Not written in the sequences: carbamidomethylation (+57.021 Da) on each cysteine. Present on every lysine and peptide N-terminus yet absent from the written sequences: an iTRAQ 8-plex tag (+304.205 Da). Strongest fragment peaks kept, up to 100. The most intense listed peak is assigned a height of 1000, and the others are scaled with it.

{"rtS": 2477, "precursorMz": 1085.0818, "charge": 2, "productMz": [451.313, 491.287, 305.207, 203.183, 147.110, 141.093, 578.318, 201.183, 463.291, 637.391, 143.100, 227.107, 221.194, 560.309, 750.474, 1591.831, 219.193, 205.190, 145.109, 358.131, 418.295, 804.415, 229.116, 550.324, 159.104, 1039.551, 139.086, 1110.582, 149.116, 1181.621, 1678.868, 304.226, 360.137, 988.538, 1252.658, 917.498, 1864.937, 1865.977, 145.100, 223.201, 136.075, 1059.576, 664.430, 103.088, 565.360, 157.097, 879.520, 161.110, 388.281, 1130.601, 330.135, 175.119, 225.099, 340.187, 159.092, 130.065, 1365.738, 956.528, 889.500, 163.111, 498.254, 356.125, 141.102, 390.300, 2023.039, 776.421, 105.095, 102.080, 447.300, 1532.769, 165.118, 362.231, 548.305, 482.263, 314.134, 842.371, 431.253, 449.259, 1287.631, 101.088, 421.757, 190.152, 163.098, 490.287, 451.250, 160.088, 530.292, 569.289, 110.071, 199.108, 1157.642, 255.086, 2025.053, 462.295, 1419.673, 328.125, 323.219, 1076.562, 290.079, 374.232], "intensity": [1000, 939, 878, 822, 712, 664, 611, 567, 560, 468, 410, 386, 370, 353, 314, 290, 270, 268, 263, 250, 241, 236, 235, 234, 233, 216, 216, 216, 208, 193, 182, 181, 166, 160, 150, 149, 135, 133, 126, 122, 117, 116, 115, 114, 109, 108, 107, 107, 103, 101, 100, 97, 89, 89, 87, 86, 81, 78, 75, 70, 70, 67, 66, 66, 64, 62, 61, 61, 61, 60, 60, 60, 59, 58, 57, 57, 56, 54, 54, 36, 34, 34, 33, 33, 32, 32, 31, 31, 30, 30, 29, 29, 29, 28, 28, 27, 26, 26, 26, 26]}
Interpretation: WSPELAAACELWK (99%)
Mods: only the fixed ones
Chemical formula: C86[13C]14H153N23[15N]2O26S
Monoisotopic mass: 2168.1550 Da
Precursor error: -2.7 ppm
Intensity explained: 40%
Bonds covered: 11 of 12
Protein: Ribulose bisphosphate carboxylase large chain (cbbL, B0JVL8)
Residues the ladder does not order: P3-E4
Interpreted peaks: [(451.313, "y1"), (491.287, "b1"), (578.318, "b2"), (463.291, "a1"), (637.391, "y2"), (560.309, "b2-H2O"), (750.474, "y3"), (1591.831, "y11"), (804.415, "b4"), (550.324, "a2"), (1039.551, "y5"), (1110.582, "y6"), (1181.621, "y7"), (1678.868, "y12"), (988.538, "b6"), (1252.658, "y8"), (917.498, "b5"), (1059.576, "b7"), (879.520, "y4"), (1130.601, "b8"), (340.187, "int. PEL"), (159.092, "W immonium"), (1365.738, "y9"), (889.500, "a5"), (776.421, "a4"), (1532.769, "b11"), (314.134, "int. SPE"), (1419.673, "b10"), (1076.562, "prec-NH3^2")]

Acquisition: The sample was prepared from Microcystis aeruginosa. The sample: strain: FACHB-905; material: cells; medium: BG-11 with varied phosphorus; time: 7 days; mixed conditions: phosphorus 5.4 mg/L (2 replicates), 0.054 mg/L (3 replicates), 0 mg/L (3 replicates); fraction: SCX fraction 10. Proteolytic enzyme: trypsin. Fragmentation: HCD; instrument: Q Exactive HF.